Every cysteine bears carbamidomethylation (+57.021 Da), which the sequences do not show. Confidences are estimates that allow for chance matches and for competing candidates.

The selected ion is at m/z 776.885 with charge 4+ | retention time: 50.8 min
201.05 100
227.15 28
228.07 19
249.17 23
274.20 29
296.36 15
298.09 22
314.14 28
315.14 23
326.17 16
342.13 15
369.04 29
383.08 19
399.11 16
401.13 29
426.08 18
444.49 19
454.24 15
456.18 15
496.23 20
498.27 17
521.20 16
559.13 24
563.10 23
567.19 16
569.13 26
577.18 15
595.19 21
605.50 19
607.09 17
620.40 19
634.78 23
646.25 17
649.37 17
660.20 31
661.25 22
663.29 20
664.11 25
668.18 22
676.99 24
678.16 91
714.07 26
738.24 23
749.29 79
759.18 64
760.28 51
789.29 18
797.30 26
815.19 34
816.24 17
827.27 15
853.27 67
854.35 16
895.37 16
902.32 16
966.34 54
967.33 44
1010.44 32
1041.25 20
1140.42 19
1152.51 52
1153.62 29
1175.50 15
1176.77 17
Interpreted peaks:
mz,ion
668.18,y5+
895.37,y7+ +NL
1010.44,y8+ +N[+0.9840]
663.29,y11++ +DSI
714.07,y12++ +T
827.27,y14++ +IL
815.19,b8+
1041.25,b10+ +PE
521.20,b10++
1140.42,b11+ +V
634.78,b12++ +Q
797.30,b8-H2O+
816.24,b8+ iso1
Likeliest peptide: THESDTGSPEVQIAILTDSIN[+0.9840]NLNEHLR, moderate / THESDTGSPEVQIAILTDSINN[+0.9840]LNEHLR, very low
Too few site-determining ions to place the modification firmly.
Organism: Bacillus subtilis

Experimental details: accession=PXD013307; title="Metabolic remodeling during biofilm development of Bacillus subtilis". This one is from Bacillus subtilis subsp. subtilis NCIB 3610 = ATCC 6051 = DSM 10. Cell pellets lysed in 6 M guanidine HCl with heating, methanol precipitation, reduction/alkylation (TCEP/CAA) in urea, overnight trypsin digestion, Strata-X desalting; peptides analysed by nanoLC-MS/MS on Orbitrap instruments. Sample conditions: strain: NCIB 3610; material: pellicle biofilm cells; time: 28 h. The peptides result from digestion with trypsin. Fragmented using HCD. Fragment masses are of low resolution, good to about 0.5 m/z.